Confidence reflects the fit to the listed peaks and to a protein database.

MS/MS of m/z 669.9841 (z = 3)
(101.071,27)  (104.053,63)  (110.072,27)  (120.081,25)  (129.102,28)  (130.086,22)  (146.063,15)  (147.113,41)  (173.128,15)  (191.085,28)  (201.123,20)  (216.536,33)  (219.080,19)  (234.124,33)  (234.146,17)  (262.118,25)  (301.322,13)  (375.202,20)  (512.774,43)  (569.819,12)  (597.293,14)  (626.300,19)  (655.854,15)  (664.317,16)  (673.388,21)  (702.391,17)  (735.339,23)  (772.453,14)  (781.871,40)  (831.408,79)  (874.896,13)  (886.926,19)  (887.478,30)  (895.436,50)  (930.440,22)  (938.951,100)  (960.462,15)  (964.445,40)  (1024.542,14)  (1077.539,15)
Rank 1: MSQVMREWEEAERQAK
ID confidence: 90%
Formula: C83H134N26O28S2
Precursor error: +0.1 ppm
Share of listed intensity explained: 55%
Cleavages seen: 6 of 15
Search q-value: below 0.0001
Protein match: Amyloid-beta precursor protein (App, P12023)
Annotation:
| m/z | ion |
|---|---|
| 101.071 | imm(Q) |
| 104.053 | imm(M) |
| 129.102 | y1-H2O |
| 130.086 | y1-NH3 |
| 147.113 | y1 |
| 191.085 | a2 |
| 201.123 | y2-NH3 |
| 219.080 | b2 |
| 597.293 | y14^3+ |
| 626.300 | y15^3+ |
| 702.391 | y6 |
| 781.871 | y12^2+ |
| 831.408 | y13^2+ |
| 886.926 | y14-NH3^2+ |
| 895.436 | y14^2+ |
| 930.440 | y15-NH3^2+ |
| 938.951 | y15^2+ |

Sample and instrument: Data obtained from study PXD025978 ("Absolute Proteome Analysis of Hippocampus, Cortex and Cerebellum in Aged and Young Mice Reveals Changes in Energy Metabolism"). The origin of the sample is Mus musculus. Conditions of this sample: strain: C57BL/10J; extract: SDS lysate, MED FASP LysC and trypsin digest. Proteins were digested with trypsin. MS2 spectra: HCD, acquired on Q Exactive HF.